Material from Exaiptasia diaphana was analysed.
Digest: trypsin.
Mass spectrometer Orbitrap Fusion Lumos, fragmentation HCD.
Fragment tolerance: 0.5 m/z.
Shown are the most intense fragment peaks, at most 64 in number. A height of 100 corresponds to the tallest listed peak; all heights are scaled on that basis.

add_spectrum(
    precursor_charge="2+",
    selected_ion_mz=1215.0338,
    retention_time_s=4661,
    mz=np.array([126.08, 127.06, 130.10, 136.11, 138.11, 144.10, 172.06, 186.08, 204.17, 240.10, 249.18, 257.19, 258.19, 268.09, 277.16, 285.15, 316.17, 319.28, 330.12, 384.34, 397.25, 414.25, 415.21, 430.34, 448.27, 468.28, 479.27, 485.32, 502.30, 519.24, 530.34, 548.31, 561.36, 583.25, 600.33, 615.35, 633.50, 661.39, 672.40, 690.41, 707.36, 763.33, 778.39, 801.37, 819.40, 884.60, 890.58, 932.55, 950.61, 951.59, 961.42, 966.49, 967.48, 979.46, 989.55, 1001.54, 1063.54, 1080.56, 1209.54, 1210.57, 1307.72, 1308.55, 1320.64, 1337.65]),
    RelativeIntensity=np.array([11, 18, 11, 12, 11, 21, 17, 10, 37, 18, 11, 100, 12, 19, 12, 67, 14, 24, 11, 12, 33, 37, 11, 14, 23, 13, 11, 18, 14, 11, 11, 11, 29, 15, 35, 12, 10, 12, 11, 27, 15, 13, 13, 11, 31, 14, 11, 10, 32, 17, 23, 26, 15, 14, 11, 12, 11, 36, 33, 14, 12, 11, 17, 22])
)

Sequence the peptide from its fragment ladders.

The precursor sits at m/z 1215.0338 with charge 2+, so the neutral mass is 2428.053 Da.

y ions: C-terminus first, starting mass water plus a proton (19.018):
y2 204.17: +185.15 = a gap that may be A + N, or G + K/Q (this step gives no order)
y3 319.28: +115.11 = D
y4 448.27: +128.99 = E
y5 561.36: +113.09 = L/I
y6 690.41: +129.05 = E
y7 819.40: +128.99 = E
y8 966.49: +147.09 = F
y9 1080.56: +114.07 = N
y10 1209.54: +128.98 = E
y11 1337.65: +128.11 = K/Q
Subtracting the last y ion from MH+: 1091.41 = an open gap

Start at 1.007 (a proton) and follow the b series from the N-terminus:
b1 172.06: +171.05 = N with the terminal +57.02
b2 285.15: +113.09 = L/I
b3 414.25: +129.10 = E
b4 485.32: +71.07 = A
b5 600.33: +115.01 = D
b6 763.33: +163.00 = Y
b8 979.46: +216.13 = a gap that may be D + T, or E + S (this step gives no order)

b 979.46 plus y 1337.65 differs from the neutral mass plus two protons by 112.96 = L/I

From these steps alone: [Carbamidomethyl]-NLEADY{216.13}L(K/Q)ENFEELED{185.15}. Each L may be isoleucine.

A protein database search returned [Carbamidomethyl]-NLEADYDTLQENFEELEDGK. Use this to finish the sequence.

216.13: DT, 216.075 by calculation
185.15: GK, 185.116 by calculation
Total: 2428.055 Da calculated, 2428.053 Da from the precursor.

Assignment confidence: highly likely
Peaks accounted for: a2 257.19 | b2 285.15 | b3 414.25 | y2 204.17 | y9 1080.56 | b5 600.33 | b3-NH3 397.25 | y10 1209.54 | y7 819.40 | y5 561.36 | y6 690.41 | y8 966.49 | y3 319.28 | y4 448.27 | b8-H2O 961.42 | y11 1337.65 | a1 144.10 | b2-NH3 268.09 | b4 485.32 | b1 172.06 | y11-NH3 1320.64 | b5-NH3 583.25 | y8 isotope 967.48 | y10 isotope 1210.57 | b8 979.46 | b6 763.33 | b4-NH3 468.28 | imm. Y 136.11 | y6-H2O 672.40 | y1-NH3 130.10 | y9-NH3 1063.54 | b3 isotope 415.21 | y2-H2O 186.08